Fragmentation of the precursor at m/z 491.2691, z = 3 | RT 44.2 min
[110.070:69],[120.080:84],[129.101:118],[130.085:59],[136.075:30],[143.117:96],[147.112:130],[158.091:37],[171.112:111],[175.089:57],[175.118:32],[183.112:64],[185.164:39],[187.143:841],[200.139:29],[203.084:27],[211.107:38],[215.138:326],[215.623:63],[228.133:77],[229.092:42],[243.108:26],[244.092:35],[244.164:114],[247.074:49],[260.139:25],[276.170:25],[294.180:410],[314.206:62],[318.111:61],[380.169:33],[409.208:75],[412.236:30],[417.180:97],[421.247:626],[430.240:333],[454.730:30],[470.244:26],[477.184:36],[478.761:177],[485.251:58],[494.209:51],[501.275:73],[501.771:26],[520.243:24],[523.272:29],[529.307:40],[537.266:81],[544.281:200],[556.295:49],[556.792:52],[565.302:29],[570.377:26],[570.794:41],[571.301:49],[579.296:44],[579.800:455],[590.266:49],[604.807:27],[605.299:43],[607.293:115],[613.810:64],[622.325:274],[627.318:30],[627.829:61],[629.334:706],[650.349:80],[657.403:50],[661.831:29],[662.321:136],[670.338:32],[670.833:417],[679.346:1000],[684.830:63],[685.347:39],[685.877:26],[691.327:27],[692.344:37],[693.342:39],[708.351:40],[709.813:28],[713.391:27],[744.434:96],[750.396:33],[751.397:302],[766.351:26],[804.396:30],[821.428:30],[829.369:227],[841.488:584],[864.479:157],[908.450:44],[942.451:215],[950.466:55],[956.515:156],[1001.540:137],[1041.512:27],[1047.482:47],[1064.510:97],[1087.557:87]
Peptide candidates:
#1 TLVAMDPSSGRPLK (0.99)
Mods: none; Formula: C63H110N18O20S; Bonds covered: 10 of 13; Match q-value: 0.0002; Neutral mass: 1470.785 Da; Termini: one end was not made by the enzyme
Fragment ions: 147.11 y1 +K | 570.38 y5 | 657.40 y6 +S | 744.43 y7 +S | 841.49 y8 +P | 421.25 y8 2+ | 956.52 y9 +D | 478.76 y9 2+ | 1087.56 y10 +M | 544.28 y10 2+ | 579.80 y11 2+ +A | 629.33 y12 2+ +V | 685.88 y13 2+ +L | 215.14 b2 +TL | 314.21 b3 +V | 129.10 y1-H2O | 130.09 y1-NH3 | 470.24 y9-NH3 2+ | 570.79 y11-H2O 2+ | 187.14 a2 | 143.12 int. VA-CO | 171.11 int. VA | 175.09 int. AM-CO | 203.08 int. AM | 247.07 int. MD | 318.11 int. AMD | 417.18 int. VAMD

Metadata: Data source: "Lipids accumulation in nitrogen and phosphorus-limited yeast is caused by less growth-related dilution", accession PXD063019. Species in the dataset: Yarrowia lipolytica and Rhodotorula toruloides. Recorded for this sample: strain: IFO0880; material: cells; method: label-free data-dependent acquisition, Orbitrap Fusion Lumos. The proteins were cleaved with trypsin. Fragmentation was carried out by HCD.